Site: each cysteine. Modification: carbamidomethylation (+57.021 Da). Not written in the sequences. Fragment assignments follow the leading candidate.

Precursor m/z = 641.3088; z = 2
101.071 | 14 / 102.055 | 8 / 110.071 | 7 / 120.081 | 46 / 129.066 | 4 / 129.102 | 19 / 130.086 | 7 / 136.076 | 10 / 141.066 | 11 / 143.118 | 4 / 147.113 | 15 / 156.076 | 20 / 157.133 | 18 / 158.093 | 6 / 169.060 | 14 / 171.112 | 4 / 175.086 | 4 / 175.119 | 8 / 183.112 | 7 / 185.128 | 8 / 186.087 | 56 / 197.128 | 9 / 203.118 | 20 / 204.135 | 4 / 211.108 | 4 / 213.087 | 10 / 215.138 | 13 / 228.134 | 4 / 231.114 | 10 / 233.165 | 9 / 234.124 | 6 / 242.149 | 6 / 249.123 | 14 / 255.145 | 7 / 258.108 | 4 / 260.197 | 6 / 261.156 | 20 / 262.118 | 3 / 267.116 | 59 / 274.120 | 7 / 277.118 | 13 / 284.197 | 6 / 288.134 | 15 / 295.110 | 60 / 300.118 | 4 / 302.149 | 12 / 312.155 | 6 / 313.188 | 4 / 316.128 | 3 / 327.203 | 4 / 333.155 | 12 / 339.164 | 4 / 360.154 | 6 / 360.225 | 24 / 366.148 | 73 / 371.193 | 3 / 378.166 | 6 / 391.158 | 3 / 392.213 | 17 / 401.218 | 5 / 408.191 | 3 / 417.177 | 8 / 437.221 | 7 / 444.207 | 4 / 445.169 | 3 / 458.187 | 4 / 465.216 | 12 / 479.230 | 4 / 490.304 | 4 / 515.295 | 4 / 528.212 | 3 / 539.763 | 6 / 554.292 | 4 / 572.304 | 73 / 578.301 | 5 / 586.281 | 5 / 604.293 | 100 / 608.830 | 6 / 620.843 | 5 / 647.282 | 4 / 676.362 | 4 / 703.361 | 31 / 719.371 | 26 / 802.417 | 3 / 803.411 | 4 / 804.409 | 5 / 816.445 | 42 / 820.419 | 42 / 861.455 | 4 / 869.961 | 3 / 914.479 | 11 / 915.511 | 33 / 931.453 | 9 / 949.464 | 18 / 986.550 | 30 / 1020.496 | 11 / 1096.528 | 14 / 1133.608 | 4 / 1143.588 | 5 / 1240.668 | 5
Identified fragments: y1 = 147.11, y2 = 204.14, y3 = 261.16, y4 = 360.23, y6 = 572.30, y7 = 719.37, y8 = 820.42, y9 = 949.46, y10 = 1096.53, b2 = 186.09, b3 = 333.16, y1-18 = 129.10, y1-17 = 130.09, y6-18 = 554.29, y9-18 = 931.45, y10-18(2+) = 539.76, b2-17 = 169.06, b3-17 = 316.13, b4-17 = 445.17, a2 = 158.09, PDV internal = 312.16, FPD internal = 360.15, FET internal = 378.17, NFE internal = 391.16, Imm-E = 102.06, Imm-F = 120.08
Hits:
* ANFETFPDVGGK | high
Modified residues: none
Formula: C58H84N14O19
Calculated mass: 1280.6037 Da
Bonds covered: 9 of 11
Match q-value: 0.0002
Another precursor seems to contribute: M[Oxidation]FAVLVPDSSAK, 2+, precursor 640.83. Ions: b2 = 295.11, b3 = 366.15, y4 = 392.21, b4 = 465.22, b5 = 578.30, y6 = 604.29, y7 = 703.36, y8 = 816.45, y9 = 915.51, y10 = 986.55

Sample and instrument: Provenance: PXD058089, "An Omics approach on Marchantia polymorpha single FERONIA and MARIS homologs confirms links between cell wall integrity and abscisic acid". Sample from Marchantia polymorpha. Recorded for this sample: run type: fraction series; material: thallus with rhizoids; pooled conditions: Tak-1, Tak-2, Mpfer-1, Mpmri-1; extract: strong cation exchange fractionation; fraction: SCX fraction 5. Cleaved with trypsin. Peptides were fragmented with HCD and the spectra were recorded on Q Exactive Plus.